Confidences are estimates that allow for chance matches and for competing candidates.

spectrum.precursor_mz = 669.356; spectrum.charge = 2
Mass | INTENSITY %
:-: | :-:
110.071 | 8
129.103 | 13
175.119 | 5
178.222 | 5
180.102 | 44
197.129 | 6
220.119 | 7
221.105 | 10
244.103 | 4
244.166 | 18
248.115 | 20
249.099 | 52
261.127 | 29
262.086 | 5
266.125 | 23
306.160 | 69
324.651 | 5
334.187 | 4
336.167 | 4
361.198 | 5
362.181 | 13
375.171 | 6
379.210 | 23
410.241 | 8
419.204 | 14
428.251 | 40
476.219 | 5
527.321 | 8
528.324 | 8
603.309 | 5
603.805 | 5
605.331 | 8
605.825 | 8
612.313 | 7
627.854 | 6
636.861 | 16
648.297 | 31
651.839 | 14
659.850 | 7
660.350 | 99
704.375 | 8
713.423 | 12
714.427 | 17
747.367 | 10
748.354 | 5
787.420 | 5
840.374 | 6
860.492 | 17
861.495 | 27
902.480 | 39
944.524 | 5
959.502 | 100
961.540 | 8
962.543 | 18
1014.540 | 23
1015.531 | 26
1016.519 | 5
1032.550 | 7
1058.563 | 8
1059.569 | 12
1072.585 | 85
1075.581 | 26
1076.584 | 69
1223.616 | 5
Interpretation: QHLGPTGIIDMR - 99%
Mods: none | Chemical formula: C57H96N18O17S | Calculated monoisotopic mass: 1336.6922 Da | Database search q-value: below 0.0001 | Measured neutral mass: 1336.697 Da | Residues whose order the peaks leave open: P5-T6, G7-D10
Fragment ions: [(175.12, "y1"), (306.16, "y2"), (704.38, "y6"), (902.48, "y8"), (959.50, "y9"), (1072.59, "y10"), (605.33, "y11++"), (266.13, "b2"), (379.21, "b3"), (1032.55, "b10"), (248.12, "b2-H2O"), (249.10, "b2-NH3"), (361.20, "b3-H2O"), (362.18, "b3-NH3"), (419.20, "b4-NH3"), (1014.54, "b10-H2O"), (1015.53, "b10-NH3"), (660.35, "precursor-H2O++"), (110.07, "imm H")]
Likely also present: IM[Oxidation]NTFSVVPSPK/2 at m/z 668.35, with y2 244.17, b2 261.13, b3 375.17, y4 428.25, b4 476.22, y5 527.32, y7 713.42, y8 860.49, y9 961.54, y10 1075.58

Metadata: The protease here was trypsin. Instrument: Orbitrap Fusion Lumos; fragmentation: HCD.